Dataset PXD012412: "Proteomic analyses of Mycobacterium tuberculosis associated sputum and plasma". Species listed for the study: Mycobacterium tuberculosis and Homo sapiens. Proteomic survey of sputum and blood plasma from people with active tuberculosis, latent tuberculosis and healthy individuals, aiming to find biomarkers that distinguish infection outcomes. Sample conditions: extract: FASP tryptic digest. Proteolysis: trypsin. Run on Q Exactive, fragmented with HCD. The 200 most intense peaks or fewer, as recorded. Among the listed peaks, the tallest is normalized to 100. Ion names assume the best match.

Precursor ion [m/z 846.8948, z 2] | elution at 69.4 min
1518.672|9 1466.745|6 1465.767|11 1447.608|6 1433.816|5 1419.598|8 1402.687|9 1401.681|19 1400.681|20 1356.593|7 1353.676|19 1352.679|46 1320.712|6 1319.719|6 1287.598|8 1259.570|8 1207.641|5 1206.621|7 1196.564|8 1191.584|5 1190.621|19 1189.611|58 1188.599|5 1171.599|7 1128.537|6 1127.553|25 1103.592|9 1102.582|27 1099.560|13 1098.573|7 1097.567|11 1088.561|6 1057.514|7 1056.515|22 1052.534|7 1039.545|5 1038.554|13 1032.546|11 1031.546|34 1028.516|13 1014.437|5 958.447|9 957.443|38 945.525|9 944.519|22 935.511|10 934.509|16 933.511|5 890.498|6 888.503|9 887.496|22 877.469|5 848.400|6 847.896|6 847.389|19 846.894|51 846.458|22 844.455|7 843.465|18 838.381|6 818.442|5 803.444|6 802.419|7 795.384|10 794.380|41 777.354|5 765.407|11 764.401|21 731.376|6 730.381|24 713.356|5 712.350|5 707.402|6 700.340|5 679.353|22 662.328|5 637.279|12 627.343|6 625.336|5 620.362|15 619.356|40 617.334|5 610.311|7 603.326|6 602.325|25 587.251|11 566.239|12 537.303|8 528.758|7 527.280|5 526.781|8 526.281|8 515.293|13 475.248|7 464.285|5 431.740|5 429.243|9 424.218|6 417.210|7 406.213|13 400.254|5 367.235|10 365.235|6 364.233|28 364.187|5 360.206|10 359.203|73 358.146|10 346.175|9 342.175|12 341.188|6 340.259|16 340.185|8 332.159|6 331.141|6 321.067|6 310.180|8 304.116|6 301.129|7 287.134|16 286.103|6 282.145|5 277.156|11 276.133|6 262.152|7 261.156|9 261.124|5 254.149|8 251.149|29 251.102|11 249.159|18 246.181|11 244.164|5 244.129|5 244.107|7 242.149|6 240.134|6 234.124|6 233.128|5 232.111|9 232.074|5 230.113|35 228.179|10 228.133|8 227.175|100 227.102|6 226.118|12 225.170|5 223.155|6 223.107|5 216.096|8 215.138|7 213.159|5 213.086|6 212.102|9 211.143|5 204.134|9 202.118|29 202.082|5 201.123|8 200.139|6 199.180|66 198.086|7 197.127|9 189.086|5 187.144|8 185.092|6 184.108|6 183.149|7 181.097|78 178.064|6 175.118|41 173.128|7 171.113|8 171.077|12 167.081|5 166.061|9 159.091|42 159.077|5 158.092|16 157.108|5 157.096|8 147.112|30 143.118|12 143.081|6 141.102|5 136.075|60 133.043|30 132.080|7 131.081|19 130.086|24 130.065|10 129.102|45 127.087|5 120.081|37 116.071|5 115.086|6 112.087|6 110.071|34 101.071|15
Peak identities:
147.11  y1 +K
246.18  y2 +V
406.21  y3 +C(+57.02)
566.24  y4 +C(+57.02)
637.28  y5 +A
1014.44  y8 +DYV
679.35  b5
794.38  b6 +D
957.44  b7 +Y
1056.52  b8 +V
528.76  b8^2+
1127.55  b9 +A
1287.60  b10 +C(+57.02)
1447.61  b11 +C(+57.02)
129.10  y1-H2O
130.09  y1-NH3
1518.67  y12-H2O
662.33  b5-NH3
777.35  b6-NH3
1028.52  a8
1099.56  a9
838.38  parent-NH3^2+
846.89  parent^2+
112.09  imm R-NH3
120.08  imm F
133.04  imm C(cam)
136.08  imm Y
795.38  b6 M+1
847.39  parent^2+ M+1
847.90  parent^2+ M+2
848.40  parent^2+ M+3
958.45  b7 M+1
1057.51  b8 M+1
ID: RIFFDDYVAC(+57.02)C(+57.02)VK (prob. 99%)
Chemical formula: C76H113N19O21S2; Monoisotopic mass: 1691.7800 Da; Matched intensity: 23%; Bonds covered: 8 of 12; Protein: Grancalcin (GCA, P28676); Organism: Homo sapiens; Precursor neutral mass: 1691.775 Da; Cleavage: one end was not made by the enzyme